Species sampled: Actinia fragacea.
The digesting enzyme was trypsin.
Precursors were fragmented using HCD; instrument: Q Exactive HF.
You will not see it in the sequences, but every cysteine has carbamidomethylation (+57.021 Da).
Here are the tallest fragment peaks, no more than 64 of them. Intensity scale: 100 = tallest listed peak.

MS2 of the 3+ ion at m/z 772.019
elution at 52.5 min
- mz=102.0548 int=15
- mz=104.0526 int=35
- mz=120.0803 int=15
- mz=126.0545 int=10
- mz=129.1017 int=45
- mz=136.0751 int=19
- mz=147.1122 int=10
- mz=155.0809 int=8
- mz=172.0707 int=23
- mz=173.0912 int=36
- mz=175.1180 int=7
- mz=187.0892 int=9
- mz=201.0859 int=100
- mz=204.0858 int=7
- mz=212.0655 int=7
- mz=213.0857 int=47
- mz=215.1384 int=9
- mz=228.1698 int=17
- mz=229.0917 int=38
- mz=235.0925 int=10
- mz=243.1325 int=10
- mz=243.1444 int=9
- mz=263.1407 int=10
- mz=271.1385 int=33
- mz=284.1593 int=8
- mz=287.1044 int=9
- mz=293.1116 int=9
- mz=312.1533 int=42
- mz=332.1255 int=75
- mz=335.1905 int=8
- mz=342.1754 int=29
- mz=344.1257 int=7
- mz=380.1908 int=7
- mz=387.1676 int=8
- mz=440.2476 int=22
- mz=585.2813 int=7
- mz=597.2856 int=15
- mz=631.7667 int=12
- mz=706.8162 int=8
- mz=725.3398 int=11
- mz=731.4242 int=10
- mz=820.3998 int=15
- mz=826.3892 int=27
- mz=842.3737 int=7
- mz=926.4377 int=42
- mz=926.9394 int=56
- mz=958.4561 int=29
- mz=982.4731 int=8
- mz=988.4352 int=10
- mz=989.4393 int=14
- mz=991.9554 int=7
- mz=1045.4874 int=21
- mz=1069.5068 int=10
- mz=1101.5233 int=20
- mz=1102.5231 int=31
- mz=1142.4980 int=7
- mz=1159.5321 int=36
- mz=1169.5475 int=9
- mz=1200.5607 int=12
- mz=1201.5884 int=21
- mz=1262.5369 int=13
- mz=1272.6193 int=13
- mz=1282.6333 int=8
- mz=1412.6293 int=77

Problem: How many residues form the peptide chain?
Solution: Length: 21 residues.

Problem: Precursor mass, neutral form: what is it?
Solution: 2313.035 Da; that is (m/z − 1.00728) times 3.

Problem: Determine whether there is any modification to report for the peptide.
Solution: No, none.

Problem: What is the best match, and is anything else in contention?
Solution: AEMMPDVKPDMSGVTQFDSTK, probability 99%

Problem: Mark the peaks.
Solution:
y1 147.1122
y3 335.1905
y5 597.2856
y6 725.3398
y7 826.3892
y9 982.4731
y10 1069.5068
y11 1200.5607
y13 1412.6293
y13^2+ 706.8162
y15^2+ 820.3998
y17^2+ 926.4377
y18^2+ 991.9554
b2 201.0859
b3 332.1255
y1-H2O 129.1017
a2 173.0912
int(PDV) 312.1533
int(MPD) 344.1257
int(PDVK) 440.2476
immonium E 102.0548
immonium M 104.0526
immonium F 120.0803
y17^2+ 13C 926.9394

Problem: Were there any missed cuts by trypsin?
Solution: It has none.

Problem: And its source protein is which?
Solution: Microtubule-associated protein futsch-like (LOC116298974, A0A6P8ICI1, Actinia tenebrosa), residues 115 to 135.

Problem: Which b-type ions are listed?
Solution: b2 and b3.

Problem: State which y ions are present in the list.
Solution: y1, y3, y5, y6, y7, y9, y10, y11, y13, y15, y17 and y18.